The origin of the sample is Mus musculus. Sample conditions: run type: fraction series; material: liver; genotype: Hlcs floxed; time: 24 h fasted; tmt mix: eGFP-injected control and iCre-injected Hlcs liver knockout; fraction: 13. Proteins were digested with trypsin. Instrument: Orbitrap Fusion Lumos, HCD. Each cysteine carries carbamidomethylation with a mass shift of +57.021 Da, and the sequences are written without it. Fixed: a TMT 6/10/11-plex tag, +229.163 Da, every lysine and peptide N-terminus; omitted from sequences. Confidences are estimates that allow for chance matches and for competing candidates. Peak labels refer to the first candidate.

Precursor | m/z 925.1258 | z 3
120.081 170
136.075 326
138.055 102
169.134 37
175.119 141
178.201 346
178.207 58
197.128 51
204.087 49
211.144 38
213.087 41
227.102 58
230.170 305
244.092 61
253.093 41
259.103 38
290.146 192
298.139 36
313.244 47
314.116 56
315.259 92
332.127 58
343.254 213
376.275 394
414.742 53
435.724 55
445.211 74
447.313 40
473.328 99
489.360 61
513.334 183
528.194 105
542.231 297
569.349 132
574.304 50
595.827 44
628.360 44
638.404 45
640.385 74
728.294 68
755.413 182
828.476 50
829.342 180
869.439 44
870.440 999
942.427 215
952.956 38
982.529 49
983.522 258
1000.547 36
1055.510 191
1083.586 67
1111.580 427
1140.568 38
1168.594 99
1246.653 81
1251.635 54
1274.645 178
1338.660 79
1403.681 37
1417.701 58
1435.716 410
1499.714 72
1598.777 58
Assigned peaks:
y1	175.119
y2	290.146
y4	542.231
y6	728.294
y7	829.342
y8	942.427
y9	1055.510
y10	1168.594
y13	1499.714
b1	343.254
b3	569.349
b4	640.385
b5	755.413
b6	870.440
b7	983.522
b8	1111.580
b9	1274.645
y11-CH4SO	1251.635
y12-CH4SO	1338.660
y13-CH4SO	1435.716
y14-CH4SO	1598.777
a1	315.259
a8	1083.586
a9	1246.653
int(PE)	227.102
int(DH)	253.093
int(PEA)	298.139
int(PSM(ox)-H2O)	314.116
int(PSM(ox))	332.127
int(PSM(ox)L)	445.211
int(PEADD)	528.194
imm Y	136.075
cleaved tag	230.170
ID: LPEADDIQYPSM(ox)LLLTADHDDR, very high, 99%
Elemental formula: C117[13C]4H190N29[15N]O42S
Monoisotopic mass: 2772.3479 Da
Precursor error: +2.8 ppm
Bond coverage: 16 of 21
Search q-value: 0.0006
Order not shown by the fragments: P2-E3, P10-M12, A17-D18, H19-D20